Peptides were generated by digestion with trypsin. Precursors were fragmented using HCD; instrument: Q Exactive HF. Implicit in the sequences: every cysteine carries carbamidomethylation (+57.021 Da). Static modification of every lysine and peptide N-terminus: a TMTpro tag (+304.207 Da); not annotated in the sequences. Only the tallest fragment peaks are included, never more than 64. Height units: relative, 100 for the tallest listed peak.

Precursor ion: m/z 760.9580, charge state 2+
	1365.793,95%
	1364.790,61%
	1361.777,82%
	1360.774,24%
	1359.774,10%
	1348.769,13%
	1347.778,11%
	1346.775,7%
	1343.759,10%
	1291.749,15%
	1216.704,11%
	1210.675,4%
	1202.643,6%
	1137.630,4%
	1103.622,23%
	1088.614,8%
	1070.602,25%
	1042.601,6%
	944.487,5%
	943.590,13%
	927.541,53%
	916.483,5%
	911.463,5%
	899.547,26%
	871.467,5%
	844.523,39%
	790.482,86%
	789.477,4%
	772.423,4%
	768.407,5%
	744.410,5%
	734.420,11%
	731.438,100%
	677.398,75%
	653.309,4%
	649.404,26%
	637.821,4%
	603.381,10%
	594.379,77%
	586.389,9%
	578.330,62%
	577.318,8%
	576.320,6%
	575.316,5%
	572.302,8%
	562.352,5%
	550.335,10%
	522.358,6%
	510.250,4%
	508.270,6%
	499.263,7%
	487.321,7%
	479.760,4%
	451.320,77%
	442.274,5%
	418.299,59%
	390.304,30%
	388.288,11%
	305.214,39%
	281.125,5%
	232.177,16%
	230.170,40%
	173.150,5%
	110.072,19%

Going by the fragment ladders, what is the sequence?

The neutral mass is 1519.901 Da for the 2+ precursor at m/z 760.9580.

In the y series, reading runs from the C-terminus and begins at water plus a proton (19.018):
y1 451.320: +432.302 = K(+304.21)
y2 594.379: +143.059 = E(+14.02)
y3 731.438: +137.059 = H
y4 844.523: +113.085 = L/I
y5 943.590: +99.067 = V
y6 1103.622: +160.032 = C(+57.02)
Delta (MH+ - last y): 417.29 = L/I with the terminal +304.21

b ions, from the N-terminus, starting at a proton (1.007):
b1 418.299: +417.292 = L/I with the terminal +304.21
b2 578.330: +160.031 = C(+57.02)
b3 677.398: +99.068 = V
b4 790.482: +113.084 = L/I
b5 927.541: +137.059 = H
b6 1070.602: +143.061 = E(+14.02)
What is left from the last b ion to MH+ less water: 432.30 = K(+304.21)

matched_peptide = LCVLHE[Methyl]K; calculated_mass = 1519.904 Da. The steps do not tell L from I, so the letters chosen there are not shown by the ladders.

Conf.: 90%
Fragment matches: y3 = 731.438 | b4 = 790.482 | y1 = 451.320 | y2 = 594.379 | b3 = 677.398 | b2 = 578.330 | b1 = 418.299 | b5 = 927.541 | cleaved tag = 305.214 | y4 = 844.523 | a1 = 390.304 | a5 = 899.547 | a3 = 649.404 | b6 = 1070.602 | y6 = 1103.622 | Imm-H = 110.072 | y5 = 943.590 | a2 = 550.335 | a6 = 1042.601 | HE[Methyl] internal = 281.125 | CVLH internal = 510.250